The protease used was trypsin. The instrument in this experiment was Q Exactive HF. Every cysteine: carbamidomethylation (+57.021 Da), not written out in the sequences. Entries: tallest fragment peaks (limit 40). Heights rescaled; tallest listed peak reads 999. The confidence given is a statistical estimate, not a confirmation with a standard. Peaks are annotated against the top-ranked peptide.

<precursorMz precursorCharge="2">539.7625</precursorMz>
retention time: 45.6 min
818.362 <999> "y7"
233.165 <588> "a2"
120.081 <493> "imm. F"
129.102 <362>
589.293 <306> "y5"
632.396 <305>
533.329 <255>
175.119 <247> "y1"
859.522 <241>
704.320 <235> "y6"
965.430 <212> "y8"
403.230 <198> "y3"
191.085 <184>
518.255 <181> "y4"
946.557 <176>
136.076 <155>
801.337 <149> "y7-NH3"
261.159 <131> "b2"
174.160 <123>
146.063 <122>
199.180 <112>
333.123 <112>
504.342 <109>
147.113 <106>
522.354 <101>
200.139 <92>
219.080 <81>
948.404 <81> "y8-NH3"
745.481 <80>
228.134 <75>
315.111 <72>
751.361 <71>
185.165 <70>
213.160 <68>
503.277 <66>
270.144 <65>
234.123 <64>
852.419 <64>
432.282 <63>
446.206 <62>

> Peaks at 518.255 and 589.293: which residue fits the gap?
For a gap of 71.038, the match is alanine (A), with residue mass 71.037.

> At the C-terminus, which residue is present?
R = arginine.

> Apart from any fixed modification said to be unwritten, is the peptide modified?
No, none.

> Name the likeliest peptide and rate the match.
  LFNDADIDR, 99%

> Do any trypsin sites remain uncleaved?
None were missed.

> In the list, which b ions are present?
b2.

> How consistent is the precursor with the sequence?
A theoretical m/z of 539.7618 puts the error at +1.3 ppm.

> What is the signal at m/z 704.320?
m/z 704.320 is labelled y6, which refers to the last 6 residues (DADIDR), charge 1+.